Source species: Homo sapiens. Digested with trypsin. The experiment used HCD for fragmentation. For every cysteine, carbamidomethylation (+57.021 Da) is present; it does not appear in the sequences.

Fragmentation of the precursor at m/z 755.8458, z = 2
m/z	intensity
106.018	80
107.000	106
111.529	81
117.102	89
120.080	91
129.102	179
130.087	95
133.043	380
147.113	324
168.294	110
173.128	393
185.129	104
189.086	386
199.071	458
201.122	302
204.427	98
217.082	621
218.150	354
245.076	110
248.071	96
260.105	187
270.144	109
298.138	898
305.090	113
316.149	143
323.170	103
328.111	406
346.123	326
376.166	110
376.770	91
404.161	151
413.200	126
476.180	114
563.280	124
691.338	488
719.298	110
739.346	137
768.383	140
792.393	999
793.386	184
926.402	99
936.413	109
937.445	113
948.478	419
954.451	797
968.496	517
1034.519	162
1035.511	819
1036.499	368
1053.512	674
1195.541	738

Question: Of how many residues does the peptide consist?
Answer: Residue count: 15.

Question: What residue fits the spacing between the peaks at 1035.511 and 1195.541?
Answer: Peak-to-peak difference 160.030; matches cysteine (C) with carbamidomethylation, residue mass 160.031.

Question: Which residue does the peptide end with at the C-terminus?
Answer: Lysine, i.e. K.

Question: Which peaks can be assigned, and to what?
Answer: [(147.113, "y1"), (218.150, "y2"), (563.280, "y5"), (691.338, "y7"), (792.393, "y8"), (948.478, "y10"), (1035.511, "y11"), (1195.541, "y12"), (217.082, "b2"), (316.149, "b3"), (476.180, "b4"), (719.298, "b7"), (129.102, "y1-H2O"), (130.087, "y1-NH3"), (201.122, "y2-NH3"), (199.071, "b2-H2O"), (298.138, "b3-H2O"), (189.086, "a2"), (248.071, "int. CS"), (260.105, "int. VC"), (305.090, "int. CSG"), (404.161, "int. VCSG"), (133.043, "imm. C(cam)")]

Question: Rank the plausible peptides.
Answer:
#1 DTVCSGVTGAMN[Deamidated]VAK 0.99

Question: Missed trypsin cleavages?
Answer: No missed sites.

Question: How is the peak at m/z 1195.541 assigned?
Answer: The ion y12 accounts for m/z 1195.541: the last 12 residues (CSGVTGAMNVAK), charge 1+.